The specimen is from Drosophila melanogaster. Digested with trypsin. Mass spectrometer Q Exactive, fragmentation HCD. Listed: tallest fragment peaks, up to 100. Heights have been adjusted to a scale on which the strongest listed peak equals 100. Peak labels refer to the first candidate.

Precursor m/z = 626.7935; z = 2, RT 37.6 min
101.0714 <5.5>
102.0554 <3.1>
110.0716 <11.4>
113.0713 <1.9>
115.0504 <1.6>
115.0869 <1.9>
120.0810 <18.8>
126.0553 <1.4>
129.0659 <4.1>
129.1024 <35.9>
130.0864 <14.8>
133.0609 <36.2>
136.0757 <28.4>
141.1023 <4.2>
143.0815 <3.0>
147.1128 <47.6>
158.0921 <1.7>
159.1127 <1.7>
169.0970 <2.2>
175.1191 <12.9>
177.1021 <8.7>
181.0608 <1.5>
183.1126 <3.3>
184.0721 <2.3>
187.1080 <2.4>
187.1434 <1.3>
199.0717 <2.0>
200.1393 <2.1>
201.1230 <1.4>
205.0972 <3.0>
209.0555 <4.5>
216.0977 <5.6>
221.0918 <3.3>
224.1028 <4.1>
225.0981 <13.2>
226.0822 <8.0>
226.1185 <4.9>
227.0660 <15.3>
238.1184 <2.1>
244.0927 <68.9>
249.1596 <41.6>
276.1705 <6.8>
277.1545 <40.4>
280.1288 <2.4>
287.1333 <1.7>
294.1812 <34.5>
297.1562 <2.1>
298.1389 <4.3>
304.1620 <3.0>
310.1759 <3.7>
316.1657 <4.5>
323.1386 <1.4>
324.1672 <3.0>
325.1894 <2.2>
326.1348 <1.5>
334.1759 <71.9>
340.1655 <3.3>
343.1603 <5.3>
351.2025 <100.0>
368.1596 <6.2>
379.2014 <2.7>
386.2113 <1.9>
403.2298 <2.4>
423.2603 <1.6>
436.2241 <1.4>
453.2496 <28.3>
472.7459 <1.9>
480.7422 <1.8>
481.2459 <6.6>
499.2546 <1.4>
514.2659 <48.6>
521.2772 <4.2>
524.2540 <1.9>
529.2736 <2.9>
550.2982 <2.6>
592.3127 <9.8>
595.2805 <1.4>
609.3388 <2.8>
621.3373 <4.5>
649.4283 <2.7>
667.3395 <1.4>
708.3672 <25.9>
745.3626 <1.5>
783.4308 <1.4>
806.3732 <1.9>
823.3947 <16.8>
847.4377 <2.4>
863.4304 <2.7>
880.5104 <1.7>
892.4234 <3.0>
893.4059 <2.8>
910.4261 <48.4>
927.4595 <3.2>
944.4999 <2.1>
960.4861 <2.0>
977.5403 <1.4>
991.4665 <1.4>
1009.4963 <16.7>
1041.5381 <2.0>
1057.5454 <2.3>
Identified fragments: 175.1191 y1 +R, 304.1620 y2 +E, 403.2298 y3 +V, 550.2982 y4 +F, 621.3373 y5 +A, 708.3672 y6 +S, 823.3947 y7 +N(+0.98), 910.4261 y8 +S, 1009.4963 y9 +V, 244.0927 b2 +DQ, 343.1603 b3 +V, 158.0921 y1-NH3, 287.1333 y2-NH3, 806.3732 y7-NH3, 892.4234 y8-H2O, 893.4059 y8-NH3, 226.0822 b2-H2O, 227.0660 b2-NH3, 326.1348 b3-NH3, 216.0977 a2, 101.0714 immonium Q, 102.0554 immonium E, 120.0810 immonium F
Interpretation: DQVSN(+0.98)SAFVER
P(correct): 0.99
Other possibilities: none
Calculated monoisotopic mass: 1251.5731 Da; Bonds covered: 9 of 10; Organism: Drosophila melanogaster